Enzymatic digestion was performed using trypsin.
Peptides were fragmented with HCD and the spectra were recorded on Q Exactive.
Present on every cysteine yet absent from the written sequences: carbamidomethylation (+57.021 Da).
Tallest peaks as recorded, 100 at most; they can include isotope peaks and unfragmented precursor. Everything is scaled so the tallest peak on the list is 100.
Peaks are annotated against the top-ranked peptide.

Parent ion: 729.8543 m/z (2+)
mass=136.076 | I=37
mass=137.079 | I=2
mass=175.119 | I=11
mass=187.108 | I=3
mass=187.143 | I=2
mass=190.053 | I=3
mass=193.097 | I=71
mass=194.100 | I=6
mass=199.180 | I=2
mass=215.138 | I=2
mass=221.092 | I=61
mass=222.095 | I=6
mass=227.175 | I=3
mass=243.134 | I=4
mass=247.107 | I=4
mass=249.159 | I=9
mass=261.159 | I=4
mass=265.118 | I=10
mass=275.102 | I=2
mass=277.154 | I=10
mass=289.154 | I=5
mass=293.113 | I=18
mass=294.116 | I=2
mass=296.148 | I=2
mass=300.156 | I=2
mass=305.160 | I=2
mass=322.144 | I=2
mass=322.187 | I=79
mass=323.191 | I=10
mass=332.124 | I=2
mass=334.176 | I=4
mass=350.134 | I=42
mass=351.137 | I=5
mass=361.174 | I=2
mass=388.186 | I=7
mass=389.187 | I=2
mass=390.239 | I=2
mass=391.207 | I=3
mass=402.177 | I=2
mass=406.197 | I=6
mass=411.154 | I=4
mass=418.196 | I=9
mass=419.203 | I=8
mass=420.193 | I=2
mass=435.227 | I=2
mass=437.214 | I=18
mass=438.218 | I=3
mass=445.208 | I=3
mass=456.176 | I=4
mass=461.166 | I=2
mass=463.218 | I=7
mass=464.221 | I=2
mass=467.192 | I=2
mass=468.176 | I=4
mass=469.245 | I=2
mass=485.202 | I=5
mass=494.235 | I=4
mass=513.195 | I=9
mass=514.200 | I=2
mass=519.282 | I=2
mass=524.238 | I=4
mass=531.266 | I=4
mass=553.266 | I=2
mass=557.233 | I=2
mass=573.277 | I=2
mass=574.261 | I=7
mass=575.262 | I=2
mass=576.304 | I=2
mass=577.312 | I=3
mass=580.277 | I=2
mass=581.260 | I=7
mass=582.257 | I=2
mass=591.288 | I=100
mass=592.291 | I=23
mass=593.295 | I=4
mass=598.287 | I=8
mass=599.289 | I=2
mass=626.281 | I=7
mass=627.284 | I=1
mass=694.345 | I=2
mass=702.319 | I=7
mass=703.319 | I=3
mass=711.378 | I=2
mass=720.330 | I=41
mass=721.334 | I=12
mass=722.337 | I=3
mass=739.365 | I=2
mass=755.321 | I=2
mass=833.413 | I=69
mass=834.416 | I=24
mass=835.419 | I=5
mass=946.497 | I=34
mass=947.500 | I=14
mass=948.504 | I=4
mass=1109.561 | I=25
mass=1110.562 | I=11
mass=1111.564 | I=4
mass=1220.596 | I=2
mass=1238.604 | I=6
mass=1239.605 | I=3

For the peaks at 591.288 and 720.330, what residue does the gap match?
Difference 129.042, in line with glutamate (E) (residue mass 129.043).

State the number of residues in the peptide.
12 residues long.

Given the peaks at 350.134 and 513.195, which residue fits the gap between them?
Subtraction gives 163.061, which matches the residue mass of tyrosine (Y) (163.063).

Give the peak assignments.
imm. Y at 136.076, imm. Y iso1 at 137.079, y1 at 175.119, a2 at 193.097, a2 iso1 at 194.100, LL-CO internal at 199.180, LE-CO internal at 215.138, b2 at 221.092, b2 iso1 at 222.095, LL internal at 227.175, LE internal at 243.134, YL-CO internal at 249.159, YQ[+0.9840]-CO internal at 265.118, YL internal at 277.154, YQ[+0.9840] internal at 293.113, YQ[+0.9840] internal iso1 at 294.116, y2-NH3 at 305.160, y2 at 322.187, y2 iso1 at 323.191, b3-H2O at 332.124, b3 at 350.134, b3 iso1 at 351.137, YLL internal at 390.239, Q[+0.9840]YL internal at 406.197, y3-H2O at 419.203, y3 at 437.214, y3 iso1 at 438.218, YQ[+0.9840]Y internal at 456.176, a4 at 485.202, y4 at 494.235, b4 at 513.195, b4 iso1 at 514.200, Q[+0.9840]YLL internal at 519.282, y5-H2O at 573.277, y5-NH3 at 574.261, y5-NH3 iso1 at 575.262, y5 at 591.288, y5 iso1 at 592.291, y5 iso2 at 593.295, a5 at 598.287, a5 iso1 at 599.289, b5 at 626.281, b5 iso1 at 627.284, y6-H2O at 702.319, y6-H2O iso1 at 703.319, y6 at 720.330, y6 iso1 at 721.334, y6 iso2 at 722.337, b6 at 739.365, y7 at 833.413, y7 iso1 at 834.416, y7 iso2 at 835.419, y8 at 946.497, y8 iso1 at 947.500, y8 iso2 at 948.504, y9 at 1109.561, y9 iso1 at 1110.562, y9 iso2 at 1111.564, y10-H2O at 1220.596, y10 at 1238.604, y10 iso1 at 1239.605

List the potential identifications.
{"GYQ[+0.9840]YLLEPGDFR": "very strong"}

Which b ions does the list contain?
b2, b3, b4, b5 and b6.

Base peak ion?
That's y5 at m/z 591.288, in other words the last 5 residues (PGDFR), charge 1+.

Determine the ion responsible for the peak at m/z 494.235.
The annotation at m/z 494.235 is y4, which stands for the last 4 residues (GDFR), charge 1+.